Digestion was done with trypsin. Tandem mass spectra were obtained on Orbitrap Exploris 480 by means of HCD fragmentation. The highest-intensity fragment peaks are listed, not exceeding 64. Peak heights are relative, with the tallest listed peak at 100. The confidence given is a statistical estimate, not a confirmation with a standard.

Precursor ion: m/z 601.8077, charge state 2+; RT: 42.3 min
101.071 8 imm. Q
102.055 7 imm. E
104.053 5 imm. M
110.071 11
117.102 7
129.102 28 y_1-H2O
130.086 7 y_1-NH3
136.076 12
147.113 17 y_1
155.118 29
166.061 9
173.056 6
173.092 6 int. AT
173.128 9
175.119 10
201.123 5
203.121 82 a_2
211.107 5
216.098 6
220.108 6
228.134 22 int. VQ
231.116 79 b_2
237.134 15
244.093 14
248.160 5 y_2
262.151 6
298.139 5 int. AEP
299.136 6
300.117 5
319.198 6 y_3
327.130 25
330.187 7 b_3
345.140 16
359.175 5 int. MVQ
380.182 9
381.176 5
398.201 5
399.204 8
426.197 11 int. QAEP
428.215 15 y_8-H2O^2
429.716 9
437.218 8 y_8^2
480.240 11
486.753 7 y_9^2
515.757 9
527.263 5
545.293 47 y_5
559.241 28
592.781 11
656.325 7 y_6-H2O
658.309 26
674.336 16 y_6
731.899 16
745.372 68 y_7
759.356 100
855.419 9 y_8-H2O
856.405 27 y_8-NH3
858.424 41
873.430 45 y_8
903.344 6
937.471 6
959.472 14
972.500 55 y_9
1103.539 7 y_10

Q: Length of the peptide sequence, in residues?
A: 11 residues.

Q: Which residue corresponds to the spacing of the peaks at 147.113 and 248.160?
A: For a gap of 101.047, the match is threonine (T), with residue mass 101.048.

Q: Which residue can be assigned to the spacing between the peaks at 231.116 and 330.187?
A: Taking the difference yields 99.071, in agreement with valine (V), residue mass 99.068.

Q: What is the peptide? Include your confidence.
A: VMVQAEPEATK
Confidence: near certain, 99%

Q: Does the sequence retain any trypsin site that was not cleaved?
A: No missed sites.